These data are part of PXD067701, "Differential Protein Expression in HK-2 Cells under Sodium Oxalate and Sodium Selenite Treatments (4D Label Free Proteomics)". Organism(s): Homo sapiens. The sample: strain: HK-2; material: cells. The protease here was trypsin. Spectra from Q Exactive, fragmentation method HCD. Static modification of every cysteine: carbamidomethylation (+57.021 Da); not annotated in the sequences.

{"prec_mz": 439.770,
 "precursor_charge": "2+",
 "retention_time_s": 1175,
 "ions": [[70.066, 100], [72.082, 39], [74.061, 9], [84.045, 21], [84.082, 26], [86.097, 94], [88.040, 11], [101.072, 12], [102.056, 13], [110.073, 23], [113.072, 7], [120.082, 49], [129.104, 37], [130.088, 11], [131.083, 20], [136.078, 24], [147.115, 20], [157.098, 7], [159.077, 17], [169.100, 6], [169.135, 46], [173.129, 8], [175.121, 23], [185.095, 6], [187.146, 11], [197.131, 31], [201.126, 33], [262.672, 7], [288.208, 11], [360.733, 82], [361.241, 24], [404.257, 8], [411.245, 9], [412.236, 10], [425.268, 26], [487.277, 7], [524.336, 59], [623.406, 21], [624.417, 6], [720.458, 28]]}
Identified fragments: 70.066 is imm P | 72.082 is imm V | 86.097 is imm L/I | 110.073 is imm H | 131.083 is a2 | 157.098 is int. SP-CO | 159.077 is b2 | 169.135 is int. PV-CO | 175.121 is y1 | 185.095 is int. SP | 197.131 is int. PV | 262.672 is y4^2 | 288.208 is y2 | 360.733 is y6^2 | 425.268 is y3 | 524.336 is y4 | 623.406 is y5 | 720.458 is y6
ID: ASPVVHIR
ID confidence: 99%
Modified residues: none
Explained intensity: 64%
Bonds covered: 6 of 7
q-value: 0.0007
Source protein: Heterogeneous nuclear ribonucleoprotein L (HNRNPL, P14866)
Protein positions: 100-107
Organism: Homo sapiens
Measured neutral mass: 877.525 Da